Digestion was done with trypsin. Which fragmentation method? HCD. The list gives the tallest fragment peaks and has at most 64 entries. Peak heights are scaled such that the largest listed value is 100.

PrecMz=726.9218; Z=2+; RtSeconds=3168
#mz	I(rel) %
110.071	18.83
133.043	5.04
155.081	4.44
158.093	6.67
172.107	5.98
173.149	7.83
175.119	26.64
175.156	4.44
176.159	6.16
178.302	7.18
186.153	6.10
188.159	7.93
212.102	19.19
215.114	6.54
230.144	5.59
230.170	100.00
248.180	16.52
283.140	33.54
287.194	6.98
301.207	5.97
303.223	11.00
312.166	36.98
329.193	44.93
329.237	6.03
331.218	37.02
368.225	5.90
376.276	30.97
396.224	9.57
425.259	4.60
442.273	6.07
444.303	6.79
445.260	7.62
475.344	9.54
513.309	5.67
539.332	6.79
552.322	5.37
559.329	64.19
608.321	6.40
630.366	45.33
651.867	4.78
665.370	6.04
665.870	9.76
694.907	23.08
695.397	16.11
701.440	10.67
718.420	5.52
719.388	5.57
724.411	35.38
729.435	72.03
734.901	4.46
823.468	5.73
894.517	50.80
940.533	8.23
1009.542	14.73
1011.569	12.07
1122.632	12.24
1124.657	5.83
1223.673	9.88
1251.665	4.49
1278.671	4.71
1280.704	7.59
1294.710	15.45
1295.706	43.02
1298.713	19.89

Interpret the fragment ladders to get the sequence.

A neutral mass of 1451.829 Da follows from the precursor at m/z 726.9218 with charge 2+.

From a start of water plus a proton (19.018), the y ions read from the C-terminal end:
y1 175.119: +156.101 = R
y3 329.193: +154.074 = a gap (could be G + P, in either order)
y4 442.273: +113.080 = L/I
y(n) 724.411: +282.138 = an open gap
y(n) 894.517: +170.106 = a gap (could be A + V, or G + L/I, in either order)
y(n) 1009.542: +115.025 = D
y(n) 1122.632: +113.090 = L/I
The gap from the last y ion to the whole peptide (MH+) is 330.20, which corresponds to T with the terminal +229.16

We read the b series from the N-terminus, starting from a proton (1.007):
b1 331.218: +330.211 = T with the terminal +229.16
b2 444.303: +113.085 = L/I
b3 559.329: +115.026 = D
b4 630.366: +71.037 = A
b5 729.435: +99.069 = V
b7 940.533: +211.098 = a gap (could be N + P, in either order)
b8 1011.569: +71.036 = A
b9 1124.657: +113.088 = L/I
The last b ion falls 310.17 short of MH+ minus water, which corresponds to an open gap

Putting the steps together: [TMT6plex]-TLDAV[gap 211.098]AL[gap 154.074]R. This is not a full sequence. Leu and Ile weigh the same, so both are written L.

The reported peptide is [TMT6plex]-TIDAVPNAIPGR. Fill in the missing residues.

- PN: calculated 211.096, observed 211.098
- PG: calculated 154.074, observed 154.074
Its calculated mass is 1451.830 Da, and the precursor gives 1451.829.

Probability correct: 0.99
Identified fragments: internal PG (155.081); y1-NH3 (158.093); y1 (175.119); internal PN (212.102); y2-NH3 (215.114); intact tag (230.170); internal PNA (283.140); a1 (303.223); y3-NH3 (312.166); y3 (329.193); b1 (331.218); internal PNAI (396.224); y4 (442.273); b2 (444.303); b3 (559.329); b4 (630.366); a5 (701.440); y7 (724.411); b5 (729.435); y9 (894.517); b7 (940.533); y10 (1009.542); b8 (1011.569); y11 (1122.632); b9 (1124.657)